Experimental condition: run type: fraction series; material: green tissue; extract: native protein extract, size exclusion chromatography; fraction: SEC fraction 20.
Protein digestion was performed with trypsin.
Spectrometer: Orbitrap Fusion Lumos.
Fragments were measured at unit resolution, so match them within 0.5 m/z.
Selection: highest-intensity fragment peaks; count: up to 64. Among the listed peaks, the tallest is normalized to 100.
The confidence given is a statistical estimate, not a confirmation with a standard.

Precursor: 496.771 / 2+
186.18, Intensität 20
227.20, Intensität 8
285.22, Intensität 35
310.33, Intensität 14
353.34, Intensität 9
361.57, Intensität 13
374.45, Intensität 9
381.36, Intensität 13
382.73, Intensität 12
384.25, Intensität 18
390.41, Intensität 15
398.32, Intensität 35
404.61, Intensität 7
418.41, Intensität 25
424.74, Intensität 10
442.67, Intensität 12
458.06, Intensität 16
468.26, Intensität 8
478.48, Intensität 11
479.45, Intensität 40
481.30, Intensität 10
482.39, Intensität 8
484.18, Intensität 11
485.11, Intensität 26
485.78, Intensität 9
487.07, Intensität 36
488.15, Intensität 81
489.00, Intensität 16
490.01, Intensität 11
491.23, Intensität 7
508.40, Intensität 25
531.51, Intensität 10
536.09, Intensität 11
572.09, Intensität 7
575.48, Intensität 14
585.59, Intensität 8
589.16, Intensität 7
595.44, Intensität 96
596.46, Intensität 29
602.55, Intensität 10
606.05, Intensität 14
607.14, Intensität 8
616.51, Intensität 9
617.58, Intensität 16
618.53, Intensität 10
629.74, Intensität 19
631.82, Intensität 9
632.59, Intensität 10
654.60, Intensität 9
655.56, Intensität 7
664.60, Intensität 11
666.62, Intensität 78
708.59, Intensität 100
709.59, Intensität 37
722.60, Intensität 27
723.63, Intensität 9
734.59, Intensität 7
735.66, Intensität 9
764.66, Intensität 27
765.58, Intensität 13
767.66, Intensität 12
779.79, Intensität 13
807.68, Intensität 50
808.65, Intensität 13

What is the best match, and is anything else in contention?
ANVLSFWR
Match confidence: 0.95

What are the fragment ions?
y5+ = 708.59, y4+ = 595.44, p-H2O++ = 488.15, y6+ = 807.68, y5+ 13C = 709.59, b4+ = 398.32, b3+ = 285.22, y4+ 13C = 596.46, y3+ = 508.40, b2+ = 186.18, b4-NH3+ = 381.36, y6+ 13C = 808.65, y6++ = 404.61

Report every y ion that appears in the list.
y3, y4, y5 and y6.

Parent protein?
glycine--tRNA ligase (SELMODRAFT_230438, D8R0P1), residues 28 to 35.